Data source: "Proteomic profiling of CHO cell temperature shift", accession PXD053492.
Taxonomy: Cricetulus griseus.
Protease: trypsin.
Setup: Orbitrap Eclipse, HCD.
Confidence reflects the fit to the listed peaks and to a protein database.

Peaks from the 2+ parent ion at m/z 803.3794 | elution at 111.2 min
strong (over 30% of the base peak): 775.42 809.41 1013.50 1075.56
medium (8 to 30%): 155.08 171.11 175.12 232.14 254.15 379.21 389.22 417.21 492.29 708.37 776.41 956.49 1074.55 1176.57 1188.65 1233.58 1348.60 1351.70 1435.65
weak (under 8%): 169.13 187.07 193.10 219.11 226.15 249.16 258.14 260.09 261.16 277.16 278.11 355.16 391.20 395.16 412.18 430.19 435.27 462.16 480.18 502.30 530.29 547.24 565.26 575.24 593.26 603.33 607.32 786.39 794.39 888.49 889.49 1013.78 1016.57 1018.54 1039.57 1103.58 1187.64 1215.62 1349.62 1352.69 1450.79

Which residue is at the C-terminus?
The residue is arginine (R).

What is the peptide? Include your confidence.
GLSDGYGFTTDLFGR
Assignment confidence: 0.99

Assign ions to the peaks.
175.12 = y1; 232.14 = y2; 379.21 = y3; 492.29 = y4; 607.32 = y5; 708.37 = y6; 809.41 = y7; 956.49 = y8; 1013.50 = y9; 1176.57 = y10; 1233.58 = y11; 1348.60 = y12; 1435.65 = y13; 171.11 = b2; 258.14 = b3; 430.19 = b5; 593.26 = b6; 355.16 = b4-H2O; 412.18 = b5-H2O; 575.24 = b6-H2O; 565.26 = a6; 260.09 = int. SDG; 261.16 = int. LF; 278.11 = int. GYG

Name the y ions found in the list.
y1, y2, y3, y4, y5, y6, y7, y8, y9, y10, y11, y12 and y13.

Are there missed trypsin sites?
None were missed.